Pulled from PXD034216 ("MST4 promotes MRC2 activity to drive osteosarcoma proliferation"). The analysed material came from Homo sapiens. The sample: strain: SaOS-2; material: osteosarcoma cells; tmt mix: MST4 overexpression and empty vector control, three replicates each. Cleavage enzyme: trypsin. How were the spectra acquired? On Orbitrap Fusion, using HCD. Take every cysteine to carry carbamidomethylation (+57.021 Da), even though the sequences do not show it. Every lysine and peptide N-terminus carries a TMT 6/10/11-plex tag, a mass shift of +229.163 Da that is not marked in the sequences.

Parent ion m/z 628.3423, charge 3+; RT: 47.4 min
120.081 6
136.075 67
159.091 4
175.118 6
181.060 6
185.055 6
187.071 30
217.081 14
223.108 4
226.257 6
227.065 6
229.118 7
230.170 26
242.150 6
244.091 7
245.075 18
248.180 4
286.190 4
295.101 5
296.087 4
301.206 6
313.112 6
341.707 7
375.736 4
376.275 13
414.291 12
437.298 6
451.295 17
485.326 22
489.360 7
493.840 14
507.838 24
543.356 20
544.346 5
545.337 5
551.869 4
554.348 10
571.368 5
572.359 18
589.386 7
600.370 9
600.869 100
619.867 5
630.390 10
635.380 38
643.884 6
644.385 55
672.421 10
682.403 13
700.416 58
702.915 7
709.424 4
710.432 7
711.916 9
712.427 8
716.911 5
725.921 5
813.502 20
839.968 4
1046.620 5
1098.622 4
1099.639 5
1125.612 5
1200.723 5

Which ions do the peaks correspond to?
b5²⁺ 451.295 | b6²⁺ +L 507.838 | b7²⁺ +A 543.356 | b8 +D 1200.723 | b8²⁺ 600.869 | b9²⁺ +S 644.385 | b10²⁺ +Y 725.921 | b12²⁺ +LD 839.968 | y2-H2O 187.071 | b9-H2O²⁺ 635.380 | b10-H2O²⁺ 716.911 | int(DE-CO) 217.081 | int(DE-H2O) 227.065 | int(LD) 229.118 | int(DE) 245.075 | immonium Y 136.075 | cleaved tag 230.170

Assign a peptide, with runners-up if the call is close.
KLGGSLADSYLDEG, high, 99%

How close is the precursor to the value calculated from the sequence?
A theoretical m/z of 628.3436 puts the error at -2.1 ppm.

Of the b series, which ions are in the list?
b5, b6, b7, b8, b9, b10 and b12.